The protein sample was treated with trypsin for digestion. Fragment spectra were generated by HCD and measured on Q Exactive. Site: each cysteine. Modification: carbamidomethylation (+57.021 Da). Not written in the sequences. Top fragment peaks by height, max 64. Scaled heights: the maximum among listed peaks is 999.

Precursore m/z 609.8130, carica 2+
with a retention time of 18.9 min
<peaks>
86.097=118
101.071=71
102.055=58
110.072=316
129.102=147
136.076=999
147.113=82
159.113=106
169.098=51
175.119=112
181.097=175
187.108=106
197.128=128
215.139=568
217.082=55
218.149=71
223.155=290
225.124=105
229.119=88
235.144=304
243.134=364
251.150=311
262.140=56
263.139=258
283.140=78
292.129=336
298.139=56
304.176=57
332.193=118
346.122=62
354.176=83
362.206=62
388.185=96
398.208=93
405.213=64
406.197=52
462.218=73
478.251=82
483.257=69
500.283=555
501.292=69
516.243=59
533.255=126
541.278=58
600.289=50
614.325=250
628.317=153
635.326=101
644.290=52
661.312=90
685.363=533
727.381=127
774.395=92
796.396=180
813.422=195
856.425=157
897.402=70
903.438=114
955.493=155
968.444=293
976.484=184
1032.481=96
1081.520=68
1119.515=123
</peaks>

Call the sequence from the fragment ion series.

Converting the precursor at m/z 609.8130 (2+) to neutral mass gives 1217.611 Da.

y series | from C-terminus | start H2O + H+ (19.018):
y1 147.113: +128.095 = K
y2 218.149: +71.036 = A
y3 332.193: +114.044 = N
y5 500.283: +168.090 = a mass that would fit A + P
y6 614.325: +114.042 = N
y7 685.363: +71.038 = A
y8 813.422: +128.059 = Q
y9 976.484: +163.062 = Y
From: last y ion; to: whole peptide (MH+); difference: 242.13 = a mass that would fit E + L/I, or K + N

The b series goes from the N-terminus, and its starting value is a proton (1.007):
b2 243.134: +242.127 = a mass that would fit E + L/I, or K + N
b3 406.197: +163.063 = Y

So far the sequence reads [242.127]YQAN[168.090]NAK, with masses in place of the unread parts.

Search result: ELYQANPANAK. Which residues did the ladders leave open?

The gap of 242.127 is EL, calculated 242.127.
The gap of 168.090 is PA, calculated 168.090.
The whole peptide comes to 1217.604 Da, against 1217.611 measured.

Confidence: fairly confident, 90%
Peaks accounted for: {"imm. L/I": 86.097, "imm. Q": 101.071, "a1": 102.055, "y1-H2O": 129.102, "imm. Y": 136.076, "y1": 147.113, "internal-PA": 169.098, "a2": 215.139, "y2": 218.149, "b2-H2O": 225.124, "b2": 243.134, "internal-ANP": 283.140, "internal-YQ": 292.129, "y3": 332.193, "internal-ANPA": 354.176, "b3-H2O": 388.185, "internal-LYQ": 405.213, "b3": 406.197, "y5-NH3": 483.257, "y5": 500.283, "b4-H2O": 516.243, "y6": 614.325, "y7": 685.363, "y8-NH3": 796.396, "y8": 813.422, "y9": 976.484}
Looks chimeric with: YVVEVSSAAHR (2+, m/z 609.32): y1 175.119, b2 263.139, b3 362.206, y6 628.317, y7 727.381, y8 856.425, y9 955.493